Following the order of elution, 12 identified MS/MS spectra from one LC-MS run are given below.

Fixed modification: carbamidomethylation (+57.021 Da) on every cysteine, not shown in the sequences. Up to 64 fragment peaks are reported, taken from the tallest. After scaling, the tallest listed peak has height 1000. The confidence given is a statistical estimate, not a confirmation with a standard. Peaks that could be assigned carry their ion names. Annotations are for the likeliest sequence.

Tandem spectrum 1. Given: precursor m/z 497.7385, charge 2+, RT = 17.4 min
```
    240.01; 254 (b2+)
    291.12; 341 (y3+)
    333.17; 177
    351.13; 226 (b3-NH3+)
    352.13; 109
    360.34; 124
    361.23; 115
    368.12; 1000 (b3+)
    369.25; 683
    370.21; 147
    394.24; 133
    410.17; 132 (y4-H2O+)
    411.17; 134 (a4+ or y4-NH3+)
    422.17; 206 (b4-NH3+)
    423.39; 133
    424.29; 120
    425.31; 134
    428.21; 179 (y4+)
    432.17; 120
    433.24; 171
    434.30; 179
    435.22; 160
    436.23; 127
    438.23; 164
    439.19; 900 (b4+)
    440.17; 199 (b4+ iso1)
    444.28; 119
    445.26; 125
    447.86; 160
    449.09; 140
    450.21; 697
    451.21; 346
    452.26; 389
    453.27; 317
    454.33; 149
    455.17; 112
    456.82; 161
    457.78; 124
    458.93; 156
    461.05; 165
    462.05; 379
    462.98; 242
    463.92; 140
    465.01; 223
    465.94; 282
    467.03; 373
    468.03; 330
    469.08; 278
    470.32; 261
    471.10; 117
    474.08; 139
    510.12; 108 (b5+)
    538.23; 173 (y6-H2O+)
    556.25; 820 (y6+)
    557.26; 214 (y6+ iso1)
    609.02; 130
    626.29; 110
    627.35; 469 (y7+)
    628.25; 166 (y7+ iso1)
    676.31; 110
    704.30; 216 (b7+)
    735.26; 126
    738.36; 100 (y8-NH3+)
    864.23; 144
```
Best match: [Gln->pyro-Glu]-QQQAAGHGSK
Certainty: almost certain, 99%
PTMs: cyclisation to pyroglutamate on the N-terminus
Source protein: RNA-binding protein (TCDM_00524, V5BSB1)

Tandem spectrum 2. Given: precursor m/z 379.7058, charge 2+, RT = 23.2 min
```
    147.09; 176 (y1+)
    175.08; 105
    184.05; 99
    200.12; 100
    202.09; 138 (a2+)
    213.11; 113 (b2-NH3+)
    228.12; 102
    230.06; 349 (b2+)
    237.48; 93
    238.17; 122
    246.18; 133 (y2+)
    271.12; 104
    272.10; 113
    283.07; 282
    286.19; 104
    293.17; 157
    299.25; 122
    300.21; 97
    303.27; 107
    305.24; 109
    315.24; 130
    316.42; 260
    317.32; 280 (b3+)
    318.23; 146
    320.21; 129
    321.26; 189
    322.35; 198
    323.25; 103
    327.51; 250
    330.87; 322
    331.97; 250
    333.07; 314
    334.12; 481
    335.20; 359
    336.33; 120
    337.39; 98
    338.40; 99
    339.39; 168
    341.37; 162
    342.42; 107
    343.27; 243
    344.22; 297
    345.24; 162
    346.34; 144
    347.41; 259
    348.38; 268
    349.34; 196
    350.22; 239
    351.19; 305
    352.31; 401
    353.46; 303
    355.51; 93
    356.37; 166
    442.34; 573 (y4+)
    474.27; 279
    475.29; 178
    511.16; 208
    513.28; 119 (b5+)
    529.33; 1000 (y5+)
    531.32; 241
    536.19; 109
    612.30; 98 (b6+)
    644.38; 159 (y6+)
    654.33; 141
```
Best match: NDSPVVK
Certainty: almost certain, 99%
PTMs: none
Source protein: Amidase domain-containing protein (TCDM_03869, V5BS79)

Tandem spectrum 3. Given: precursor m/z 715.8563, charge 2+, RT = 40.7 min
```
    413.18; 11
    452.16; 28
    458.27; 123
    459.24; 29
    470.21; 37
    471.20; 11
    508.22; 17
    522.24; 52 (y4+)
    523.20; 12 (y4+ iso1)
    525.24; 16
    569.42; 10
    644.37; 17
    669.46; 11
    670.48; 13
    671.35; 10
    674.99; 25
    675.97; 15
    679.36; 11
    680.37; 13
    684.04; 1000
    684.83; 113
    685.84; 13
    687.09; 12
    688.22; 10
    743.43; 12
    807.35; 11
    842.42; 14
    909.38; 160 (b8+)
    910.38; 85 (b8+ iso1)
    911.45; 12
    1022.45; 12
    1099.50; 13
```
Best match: [Gln->pyro-Glu]-QRQEVVADISM[Oxidation]R
Certainty: highly likely, 90%
PTMs: cyclisation to pyroglutamate on the N-terminus and oxidation on M11
Source protein: Uncharacterized protein (TCDM_05339, V5AZ24)

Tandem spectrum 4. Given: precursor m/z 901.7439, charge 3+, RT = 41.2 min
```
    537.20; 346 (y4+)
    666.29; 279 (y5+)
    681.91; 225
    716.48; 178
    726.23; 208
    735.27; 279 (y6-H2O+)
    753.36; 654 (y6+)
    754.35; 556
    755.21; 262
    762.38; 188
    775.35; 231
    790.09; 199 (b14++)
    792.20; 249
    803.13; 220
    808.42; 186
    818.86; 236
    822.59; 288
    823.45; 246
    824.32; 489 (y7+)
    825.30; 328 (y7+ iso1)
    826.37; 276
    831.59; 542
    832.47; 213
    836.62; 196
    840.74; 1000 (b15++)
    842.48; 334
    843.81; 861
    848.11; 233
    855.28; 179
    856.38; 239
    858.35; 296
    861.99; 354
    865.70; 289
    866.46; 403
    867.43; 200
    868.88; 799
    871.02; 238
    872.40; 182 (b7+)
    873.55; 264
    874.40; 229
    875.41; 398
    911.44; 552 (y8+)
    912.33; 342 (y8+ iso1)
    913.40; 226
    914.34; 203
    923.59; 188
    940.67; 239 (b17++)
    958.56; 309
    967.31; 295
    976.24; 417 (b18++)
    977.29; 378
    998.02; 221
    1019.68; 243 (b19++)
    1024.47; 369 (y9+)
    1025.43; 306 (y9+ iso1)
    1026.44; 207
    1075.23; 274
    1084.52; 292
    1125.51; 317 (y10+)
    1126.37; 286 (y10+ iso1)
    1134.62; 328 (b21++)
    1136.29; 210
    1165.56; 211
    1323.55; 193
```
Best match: ELRDQETYESAGAQTLSASETCTR
Certainty: highly likely, 90%
PTMs: only the fixed ones
Source protein: SAM domain-containing protein (TCDM_00291, V5C230)

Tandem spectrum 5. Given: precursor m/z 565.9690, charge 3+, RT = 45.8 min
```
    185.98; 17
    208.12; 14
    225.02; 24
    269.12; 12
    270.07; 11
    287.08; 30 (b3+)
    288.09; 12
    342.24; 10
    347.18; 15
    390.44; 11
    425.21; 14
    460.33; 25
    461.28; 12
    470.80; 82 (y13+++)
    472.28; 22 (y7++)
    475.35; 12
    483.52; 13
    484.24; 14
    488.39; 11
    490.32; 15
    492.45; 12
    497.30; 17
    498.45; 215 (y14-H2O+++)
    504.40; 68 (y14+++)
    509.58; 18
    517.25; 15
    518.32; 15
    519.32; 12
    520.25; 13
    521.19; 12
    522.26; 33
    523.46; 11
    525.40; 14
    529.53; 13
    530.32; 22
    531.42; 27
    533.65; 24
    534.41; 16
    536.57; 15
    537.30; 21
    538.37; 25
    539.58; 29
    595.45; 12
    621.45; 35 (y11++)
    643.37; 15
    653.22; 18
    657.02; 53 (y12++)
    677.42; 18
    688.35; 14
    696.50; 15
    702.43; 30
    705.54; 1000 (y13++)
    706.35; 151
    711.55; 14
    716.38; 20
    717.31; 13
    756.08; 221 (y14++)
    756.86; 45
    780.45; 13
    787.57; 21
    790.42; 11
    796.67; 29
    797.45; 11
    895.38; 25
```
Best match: NATPAGGALYHVLQQR
Certainty: highly likely, 90%
PTMs: none
Source protein: Uncharacterized protein (TCDM_02519, V5BLG8)

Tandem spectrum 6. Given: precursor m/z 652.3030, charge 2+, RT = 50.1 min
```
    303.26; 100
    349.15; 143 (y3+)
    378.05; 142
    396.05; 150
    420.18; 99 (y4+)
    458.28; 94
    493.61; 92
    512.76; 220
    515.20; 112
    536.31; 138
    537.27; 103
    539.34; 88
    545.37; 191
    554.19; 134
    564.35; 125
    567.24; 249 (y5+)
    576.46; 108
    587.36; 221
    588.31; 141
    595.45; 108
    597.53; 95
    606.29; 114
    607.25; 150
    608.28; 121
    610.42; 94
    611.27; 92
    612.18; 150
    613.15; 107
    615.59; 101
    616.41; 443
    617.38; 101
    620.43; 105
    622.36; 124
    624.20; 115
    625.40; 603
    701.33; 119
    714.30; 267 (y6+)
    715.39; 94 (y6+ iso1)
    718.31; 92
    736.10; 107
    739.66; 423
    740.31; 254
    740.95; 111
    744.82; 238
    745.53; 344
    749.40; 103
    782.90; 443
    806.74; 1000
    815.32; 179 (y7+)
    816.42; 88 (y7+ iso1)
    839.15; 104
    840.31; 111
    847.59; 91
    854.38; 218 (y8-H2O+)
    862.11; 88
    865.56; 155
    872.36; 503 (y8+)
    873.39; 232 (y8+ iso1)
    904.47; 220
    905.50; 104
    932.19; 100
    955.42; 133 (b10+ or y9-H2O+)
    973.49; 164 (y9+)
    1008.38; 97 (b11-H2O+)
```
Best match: EGGSTGTFFAAMK
Certainty: highly likely, 90%
PTMs: none
Source protein: Phosphatase 2C (TCDM_01987, V5BSS7)

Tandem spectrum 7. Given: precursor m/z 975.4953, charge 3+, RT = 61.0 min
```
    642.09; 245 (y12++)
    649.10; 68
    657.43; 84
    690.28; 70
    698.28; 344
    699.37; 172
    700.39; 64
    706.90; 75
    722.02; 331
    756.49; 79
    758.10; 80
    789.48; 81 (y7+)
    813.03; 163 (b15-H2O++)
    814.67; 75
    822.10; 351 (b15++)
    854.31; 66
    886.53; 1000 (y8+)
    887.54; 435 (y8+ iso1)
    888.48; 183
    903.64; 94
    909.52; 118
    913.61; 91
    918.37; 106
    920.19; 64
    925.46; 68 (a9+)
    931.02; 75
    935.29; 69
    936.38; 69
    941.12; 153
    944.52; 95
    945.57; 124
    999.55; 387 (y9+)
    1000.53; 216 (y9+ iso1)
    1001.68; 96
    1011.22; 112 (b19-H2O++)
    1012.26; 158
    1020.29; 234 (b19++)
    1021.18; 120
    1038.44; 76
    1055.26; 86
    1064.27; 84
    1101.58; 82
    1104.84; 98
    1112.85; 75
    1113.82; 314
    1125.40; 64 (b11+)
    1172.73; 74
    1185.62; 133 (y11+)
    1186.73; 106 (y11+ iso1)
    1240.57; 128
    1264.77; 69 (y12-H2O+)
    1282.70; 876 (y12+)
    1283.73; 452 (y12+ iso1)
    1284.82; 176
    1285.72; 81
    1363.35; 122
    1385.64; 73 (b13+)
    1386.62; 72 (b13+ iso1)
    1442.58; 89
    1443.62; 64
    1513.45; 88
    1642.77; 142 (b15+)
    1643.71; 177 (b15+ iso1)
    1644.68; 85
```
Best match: SLPANVHSM[Oxidation]GDLFQEPSVLPSIDVVEK
Certainty: highly likely, 90%
PTMs: oxidation on M9
Source protein: Aminopeptidase (TCDM_05225, V5BNS5)

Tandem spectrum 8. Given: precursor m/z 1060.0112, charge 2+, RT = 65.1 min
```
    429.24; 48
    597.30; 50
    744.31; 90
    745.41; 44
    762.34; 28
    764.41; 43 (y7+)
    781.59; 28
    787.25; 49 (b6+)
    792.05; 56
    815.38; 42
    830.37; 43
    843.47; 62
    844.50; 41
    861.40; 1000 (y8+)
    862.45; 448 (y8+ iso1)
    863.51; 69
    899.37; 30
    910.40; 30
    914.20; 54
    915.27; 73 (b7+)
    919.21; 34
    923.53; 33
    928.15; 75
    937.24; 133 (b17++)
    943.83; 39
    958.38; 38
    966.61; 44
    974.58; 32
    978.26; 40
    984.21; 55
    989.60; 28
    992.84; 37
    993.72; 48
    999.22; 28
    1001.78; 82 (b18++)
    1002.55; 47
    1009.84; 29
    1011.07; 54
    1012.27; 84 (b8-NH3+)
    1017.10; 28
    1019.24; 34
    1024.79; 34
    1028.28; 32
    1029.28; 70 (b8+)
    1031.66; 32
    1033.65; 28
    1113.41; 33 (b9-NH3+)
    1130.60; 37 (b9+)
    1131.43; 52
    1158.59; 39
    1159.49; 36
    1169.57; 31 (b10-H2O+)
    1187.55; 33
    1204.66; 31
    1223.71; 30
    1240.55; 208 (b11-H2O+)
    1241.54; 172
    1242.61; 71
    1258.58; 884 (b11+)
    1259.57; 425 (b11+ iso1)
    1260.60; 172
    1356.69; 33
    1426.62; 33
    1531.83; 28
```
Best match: EYPHLFQNTGAPPFSSVEV
Certainty: almost certain, 99%
PTMs: none
Source protein: Uncharacterized protein (C4B63_18g252, A0A2V2VJS5)

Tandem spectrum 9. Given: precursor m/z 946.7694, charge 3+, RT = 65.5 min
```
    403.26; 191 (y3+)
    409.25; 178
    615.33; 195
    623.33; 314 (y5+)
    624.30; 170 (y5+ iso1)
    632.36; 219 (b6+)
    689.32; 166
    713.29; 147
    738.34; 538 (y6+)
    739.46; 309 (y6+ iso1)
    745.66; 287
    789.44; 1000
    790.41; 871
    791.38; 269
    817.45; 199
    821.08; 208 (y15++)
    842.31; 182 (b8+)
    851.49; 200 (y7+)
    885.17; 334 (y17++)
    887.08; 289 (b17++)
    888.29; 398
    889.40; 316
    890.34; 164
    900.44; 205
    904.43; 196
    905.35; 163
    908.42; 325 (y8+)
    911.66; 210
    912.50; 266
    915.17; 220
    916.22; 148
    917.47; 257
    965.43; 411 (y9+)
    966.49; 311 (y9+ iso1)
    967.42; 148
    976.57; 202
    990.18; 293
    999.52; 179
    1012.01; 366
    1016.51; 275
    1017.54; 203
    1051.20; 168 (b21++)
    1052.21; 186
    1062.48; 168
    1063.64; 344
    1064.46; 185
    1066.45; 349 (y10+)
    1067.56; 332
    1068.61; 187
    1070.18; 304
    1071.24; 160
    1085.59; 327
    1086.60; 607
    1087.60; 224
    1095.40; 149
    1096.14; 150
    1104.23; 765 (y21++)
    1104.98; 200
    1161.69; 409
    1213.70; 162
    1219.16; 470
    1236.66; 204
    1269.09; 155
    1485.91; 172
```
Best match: TDMGLNPLVEGAEGEQMTGGLDGYVER
Certainty: highly likely, 90%
PTMs: none
Source protein: Fructose-bisphosphate aldolase (TCDM_01107, V5DRF2)

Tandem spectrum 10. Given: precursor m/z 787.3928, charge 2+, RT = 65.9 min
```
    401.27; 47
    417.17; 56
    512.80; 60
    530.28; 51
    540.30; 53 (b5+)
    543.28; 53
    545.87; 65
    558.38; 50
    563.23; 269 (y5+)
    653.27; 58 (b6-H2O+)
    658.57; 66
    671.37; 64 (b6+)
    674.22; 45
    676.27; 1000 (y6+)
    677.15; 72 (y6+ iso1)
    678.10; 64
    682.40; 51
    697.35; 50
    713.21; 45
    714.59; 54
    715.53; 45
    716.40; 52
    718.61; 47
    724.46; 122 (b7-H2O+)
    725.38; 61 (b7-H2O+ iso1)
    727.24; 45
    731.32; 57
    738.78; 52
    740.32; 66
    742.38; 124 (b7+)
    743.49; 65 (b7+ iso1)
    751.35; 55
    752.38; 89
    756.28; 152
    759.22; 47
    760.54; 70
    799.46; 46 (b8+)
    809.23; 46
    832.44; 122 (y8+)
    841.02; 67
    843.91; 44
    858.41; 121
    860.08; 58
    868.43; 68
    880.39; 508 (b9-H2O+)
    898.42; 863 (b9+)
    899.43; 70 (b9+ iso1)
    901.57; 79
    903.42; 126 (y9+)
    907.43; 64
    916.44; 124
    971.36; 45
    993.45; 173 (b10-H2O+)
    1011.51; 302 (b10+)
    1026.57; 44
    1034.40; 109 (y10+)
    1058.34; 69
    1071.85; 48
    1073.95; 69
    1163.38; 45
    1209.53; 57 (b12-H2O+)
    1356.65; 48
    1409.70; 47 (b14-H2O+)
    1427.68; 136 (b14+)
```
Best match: TVPLEMAGVISEEAQ
Certainty: almost certain, 99%
PTMs: none
Source protein: Nodulin-like domain-containing protein (TCDM_08887, V5BFV8)

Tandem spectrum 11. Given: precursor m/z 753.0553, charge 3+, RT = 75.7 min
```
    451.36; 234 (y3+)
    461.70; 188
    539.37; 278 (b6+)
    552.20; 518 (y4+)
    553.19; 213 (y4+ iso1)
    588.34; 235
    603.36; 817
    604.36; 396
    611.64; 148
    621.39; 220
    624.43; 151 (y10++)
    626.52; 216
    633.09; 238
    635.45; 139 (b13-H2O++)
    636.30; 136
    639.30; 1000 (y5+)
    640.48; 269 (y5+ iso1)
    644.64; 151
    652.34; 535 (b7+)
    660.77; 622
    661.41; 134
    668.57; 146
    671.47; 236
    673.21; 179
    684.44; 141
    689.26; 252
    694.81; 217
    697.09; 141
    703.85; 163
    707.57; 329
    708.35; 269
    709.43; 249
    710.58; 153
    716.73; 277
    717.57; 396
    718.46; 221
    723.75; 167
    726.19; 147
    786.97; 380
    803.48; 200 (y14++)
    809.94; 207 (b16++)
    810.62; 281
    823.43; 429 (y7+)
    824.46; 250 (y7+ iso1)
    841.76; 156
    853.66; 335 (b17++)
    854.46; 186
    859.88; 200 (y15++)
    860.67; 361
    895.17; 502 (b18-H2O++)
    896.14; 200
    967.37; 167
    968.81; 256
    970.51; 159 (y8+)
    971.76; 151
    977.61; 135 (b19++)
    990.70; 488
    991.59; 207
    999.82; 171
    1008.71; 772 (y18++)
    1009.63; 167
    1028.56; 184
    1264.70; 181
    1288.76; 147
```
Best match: GLAPAELGSTLNYFALSTFER
Certainty: almost certain, 99%
PTMs: none
Source protein: SET domain-containing protein (TCDM_09747, V5BDU9)

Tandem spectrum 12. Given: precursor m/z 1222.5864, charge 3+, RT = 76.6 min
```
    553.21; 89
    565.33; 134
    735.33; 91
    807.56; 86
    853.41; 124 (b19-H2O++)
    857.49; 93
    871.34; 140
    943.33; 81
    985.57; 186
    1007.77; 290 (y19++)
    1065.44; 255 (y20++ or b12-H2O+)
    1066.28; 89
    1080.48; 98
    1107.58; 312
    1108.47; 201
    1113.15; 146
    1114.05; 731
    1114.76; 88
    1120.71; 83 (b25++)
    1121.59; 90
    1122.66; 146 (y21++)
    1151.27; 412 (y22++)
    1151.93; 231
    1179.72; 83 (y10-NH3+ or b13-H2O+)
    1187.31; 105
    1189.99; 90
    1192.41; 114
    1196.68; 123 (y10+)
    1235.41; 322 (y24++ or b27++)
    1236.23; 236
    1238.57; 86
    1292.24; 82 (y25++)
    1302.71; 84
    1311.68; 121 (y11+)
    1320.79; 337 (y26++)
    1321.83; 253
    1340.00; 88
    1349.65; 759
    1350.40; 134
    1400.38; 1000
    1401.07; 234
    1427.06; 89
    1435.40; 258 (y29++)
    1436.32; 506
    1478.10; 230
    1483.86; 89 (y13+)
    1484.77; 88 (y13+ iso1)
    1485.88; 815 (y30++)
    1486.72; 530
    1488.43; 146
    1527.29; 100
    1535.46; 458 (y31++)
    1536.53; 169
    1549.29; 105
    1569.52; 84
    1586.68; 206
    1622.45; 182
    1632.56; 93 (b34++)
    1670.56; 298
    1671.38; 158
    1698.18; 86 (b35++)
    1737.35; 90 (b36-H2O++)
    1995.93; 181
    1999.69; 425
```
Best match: VDLPATVTATGGNPAGDDAGGTEDGDDVLHLLFAMPR
Certainty: highly likely, 90%
PTMs: none

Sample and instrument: The analysed material came from Trypanosoma cruzi Dm28c. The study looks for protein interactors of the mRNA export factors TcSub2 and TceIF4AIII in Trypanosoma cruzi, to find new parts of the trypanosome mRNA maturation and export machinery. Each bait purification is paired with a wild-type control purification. The sample: strain: Dm28c; genotype: wild type. The sample was digested using trypsin. MS instrument: LTQ Orbitrap XL ETD. Fragment m/z values are accurate only to about 0.5.